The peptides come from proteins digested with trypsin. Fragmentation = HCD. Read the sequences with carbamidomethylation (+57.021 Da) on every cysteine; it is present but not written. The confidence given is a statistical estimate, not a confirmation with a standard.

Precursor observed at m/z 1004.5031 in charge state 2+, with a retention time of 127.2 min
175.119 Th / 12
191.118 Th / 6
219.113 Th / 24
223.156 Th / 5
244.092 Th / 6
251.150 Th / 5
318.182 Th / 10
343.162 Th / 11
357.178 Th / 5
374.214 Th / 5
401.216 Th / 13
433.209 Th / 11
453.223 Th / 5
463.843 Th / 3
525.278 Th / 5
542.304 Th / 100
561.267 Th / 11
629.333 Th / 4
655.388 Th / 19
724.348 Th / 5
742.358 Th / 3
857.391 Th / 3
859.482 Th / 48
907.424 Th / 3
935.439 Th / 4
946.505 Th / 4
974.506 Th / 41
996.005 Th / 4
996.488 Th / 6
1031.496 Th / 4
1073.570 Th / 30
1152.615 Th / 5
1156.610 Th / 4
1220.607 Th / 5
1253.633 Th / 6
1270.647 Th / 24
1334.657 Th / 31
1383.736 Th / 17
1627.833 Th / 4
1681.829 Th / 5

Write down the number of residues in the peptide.
Number of residues: 18.

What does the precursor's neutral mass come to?
2006.992 Da, from (m/z − 1.00728) × 2.

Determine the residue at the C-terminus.
Arginine (R).

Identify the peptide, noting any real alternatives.
AFVDQINM[+15.9949]VDGFLPAQAR
P(correct): 99%

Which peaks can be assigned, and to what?
175.119 y1; 191.118 a2; 219.113 b2; 244.092 internal DQ; 318.182 b3; 343.162 internal VDQ; 357.178 internal DQI; 374.214 y3; 433.209 b4; 525.278 y5-17; 542.304 y5; 561.267 b5; 655.388 y6; 859.482 y8; 935.439 b8; 974.506 y9; 1073.570 y10; 1156.610 y11-64; 1220.607 y11; 1270.647 y12-64; 1334.657 y12; 1383.736 y13-64

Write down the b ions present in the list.
b2, b3, b4, b5 and b8.

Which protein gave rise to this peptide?
Uncharacterized protein (Bd2696, Q6MJS3, Bdellovibrio bacteriovorus), residues 80 to 97.

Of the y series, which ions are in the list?
y1, y3, y5, y6, y8, y9, y10, y11 and y12.

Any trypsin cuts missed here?
Zero missed sites.